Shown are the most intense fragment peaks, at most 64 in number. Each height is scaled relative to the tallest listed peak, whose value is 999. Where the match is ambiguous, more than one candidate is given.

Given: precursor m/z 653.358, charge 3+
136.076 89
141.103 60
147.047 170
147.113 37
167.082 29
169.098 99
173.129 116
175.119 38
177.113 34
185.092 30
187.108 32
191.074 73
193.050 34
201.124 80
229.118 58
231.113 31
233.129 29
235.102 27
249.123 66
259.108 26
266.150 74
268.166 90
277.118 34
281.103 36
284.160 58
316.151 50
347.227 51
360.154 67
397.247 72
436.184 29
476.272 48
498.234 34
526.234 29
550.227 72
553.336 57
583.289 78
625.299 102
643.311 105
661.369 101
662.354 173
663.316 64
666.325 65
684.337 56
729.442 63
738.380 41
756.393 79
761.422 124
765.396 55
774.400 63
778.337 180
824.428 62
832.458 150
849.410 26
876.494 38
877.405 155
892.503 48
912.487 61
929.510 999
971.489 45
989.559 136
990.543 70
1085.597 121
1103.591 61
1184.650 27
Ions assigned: y1 147.113; y3 347.227; y4 476.272; y5 662.354; y6 761.422; y7 832.458; y8 929.510; y10 1085.597; y11 1184.650; b2 277.118; b7 774.400; b2-H2O 259.108; b3-H2O 360.154; b6-H2O 643.311; b7-H2O 756.393; b9-H2O 912.487; a2 249.123; internal PA-CO 141.103; internal PS-H2O 167.082; internal PA 169.098; internal TV-CO 173.129; internal PS 185.092; internal SV 187.108; internal TV 201.124; internal PSV-H2O 266.150; internal VPA 268.166; internal PSV 284.160; internal PSVL 397.247; internal PSVLVG 553.336; internal PAVWE 583.289; internal PAVWET 684.337
Best match: EFTPSVLVGVPAVWETVK (confident)
PTMs: none
Elemental formula: C93H144N20O26
Monoisotopic mass: 1957.0561 Da
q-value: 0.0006
Measured neutral mass: 1957.052 Da

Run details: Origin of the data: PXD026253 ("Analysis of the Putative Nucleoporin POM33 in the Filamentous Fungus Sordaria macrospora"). The sample under study is from Sordaria macrospora. Experimental condition: material: mycelium; medium: biomalt maize medium (BMM), liquid; time: 3 days growth; extract: anti-TagRFP-T pulldown, in-gel tryptic digest. Enzymatic digestion was performed using trypsin. Which instrument? Q Exactive HF. Fragment m/z values are singly charged equivalents where a charge could be assigned, and as recorded otherwise.